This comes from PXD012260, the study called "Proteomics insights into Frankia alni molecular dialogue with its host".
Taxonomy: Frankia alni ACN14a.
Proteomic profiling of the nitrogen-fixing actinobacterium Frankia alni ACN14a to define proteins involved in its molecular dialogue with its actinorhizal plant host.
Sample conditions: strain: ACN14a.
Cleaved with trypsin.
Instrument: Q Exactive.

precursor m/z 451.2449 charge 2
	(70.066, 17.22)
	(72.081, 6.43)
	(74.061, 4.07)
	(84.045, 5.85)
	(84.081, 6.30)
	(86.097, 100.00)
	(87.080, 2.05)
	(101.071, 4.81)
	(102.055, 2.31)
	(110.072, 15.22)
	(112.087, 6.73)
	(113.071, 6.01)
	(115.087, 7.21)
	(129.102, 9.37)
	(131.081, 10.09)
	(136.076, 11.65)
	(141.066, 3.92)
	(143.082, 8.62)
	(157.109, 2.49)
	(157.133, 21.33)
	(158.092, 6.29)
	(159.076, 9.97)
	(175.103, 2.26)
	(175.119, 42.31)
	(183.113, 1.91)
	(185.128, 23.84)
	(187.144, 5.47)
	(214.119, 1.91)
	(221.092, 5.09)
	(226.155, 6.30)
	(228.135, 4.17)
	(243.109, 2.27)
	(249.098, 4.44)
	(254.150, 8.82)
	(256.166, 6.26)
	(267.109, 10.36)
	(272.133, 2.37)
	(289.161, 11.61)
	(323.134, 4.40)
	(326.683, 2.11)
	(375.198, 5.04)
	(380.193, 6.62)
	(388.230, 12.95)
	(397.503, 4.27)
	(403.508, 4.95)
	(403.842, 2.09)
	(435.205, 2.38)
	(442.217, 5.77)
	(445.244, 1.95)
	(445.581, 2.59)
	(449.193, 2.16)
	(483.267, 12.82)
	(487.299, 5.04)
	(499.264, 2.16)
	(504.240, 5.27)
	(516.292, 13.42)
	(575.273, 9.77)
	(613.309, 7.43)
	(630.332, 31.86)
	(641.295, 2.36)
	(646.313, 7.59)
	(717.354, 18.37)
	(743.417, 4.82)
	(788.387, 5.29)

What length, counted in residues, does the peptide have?
A total of 8 residues.

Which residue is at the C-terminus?
That is arginine (R).

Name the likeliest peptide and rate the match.
  GTLNQVNR	99%

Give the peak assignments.
72.08 [imm V], 74.06 [imm T], 84.05 [imm Q-NH3], 86.10 [imm L/I], 101.07 [imm Q], 112.09 [imm R-NH3], 131.08 [a2], 141.07 [b2-H2O], 157.11 [y1-H2O], 158.09 [y1-NH3], 159.08 [b2], 175.12 [y1], 214.12 [int VN], 228.14 [int LN], 243.11 [int NQ], 254.15 [b3-H2O], 272.13 [y2-NH3], 289.16 [y2], 388.23 [y3], 499.26 [y4-NH3], 516.29 [y4], 613.31 [y5-NH3], 630.33 [y5], 743.42 [y6]
Apparently also in the isolation window: IAAAAEAER (2+), giving 185.13 [b2], 256.17 [b3], 375.20 [y3], 504.24 [y4], 646.31 [y6], 717.35 [y7], 788.39 [y8]